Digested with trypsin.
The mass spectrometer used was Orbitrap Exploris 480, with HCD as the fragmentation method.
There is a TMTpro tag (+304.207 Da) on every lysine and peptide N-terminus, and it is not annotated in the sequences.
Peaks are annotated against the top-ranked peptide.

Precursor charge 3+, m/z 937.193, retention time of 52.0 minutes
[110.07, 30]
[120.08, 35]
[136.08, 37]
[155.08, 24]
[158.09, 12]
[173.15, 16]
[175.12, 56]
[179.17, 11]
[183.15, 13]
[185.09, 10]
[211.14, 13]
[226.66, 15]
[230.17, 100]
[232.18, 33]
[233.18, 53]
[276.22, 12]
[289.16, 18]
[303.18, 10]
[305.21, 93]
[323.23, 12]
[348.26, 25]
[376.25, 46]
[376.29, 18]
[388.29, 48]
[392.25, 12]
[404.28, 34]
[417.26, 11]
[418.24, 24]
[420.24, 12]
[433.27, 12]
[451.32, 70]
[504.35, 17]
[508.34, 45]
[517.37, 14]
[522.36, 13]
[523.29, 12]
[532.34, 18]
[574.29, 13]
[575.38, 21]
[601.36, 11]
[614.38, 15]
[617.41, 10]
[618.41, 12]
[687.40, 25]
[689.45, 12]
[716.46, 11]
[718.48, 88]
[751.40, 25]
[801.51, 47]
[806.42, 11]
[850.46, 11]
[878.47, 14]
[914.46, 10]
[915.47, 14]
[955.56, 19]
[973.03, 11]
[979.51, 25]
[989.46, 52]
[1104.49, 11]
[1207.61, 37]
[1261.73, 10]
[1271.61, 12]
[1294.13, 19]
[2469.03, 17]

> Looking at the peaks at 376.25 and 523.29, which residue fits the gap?
The gap comes to 147.04. The residue that fits is methionine (M) with oxidation, residue mass 147.04.

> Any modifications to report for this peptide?
Modified: yes (oxidation on M2 and oxidation on M12).

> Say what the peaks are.
451.32: y1; 508.34: y2; 718.48: y4; 376.25: b1; 523.29: b2; 751.40: b4; 914.46: b5; 1271.61: b8; 973.03: b11++; 801.51: y5-CH4SO; 687.40: b4-CH4SO; 850.46: b5-CH4SO; 979.51: b6-CH4SO; 1207.61: b8-CH4SO; 348.26: a1; 136.08: immonium Y; 305.21: tag ion

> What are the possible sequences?
AM(ox)VEYEIDLQKM(ox)PLGK [confident, 99%]

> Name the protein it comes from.
Poly [ADP-ribose] polymerase 1 (PARP1, P09874), residues 685 to 700.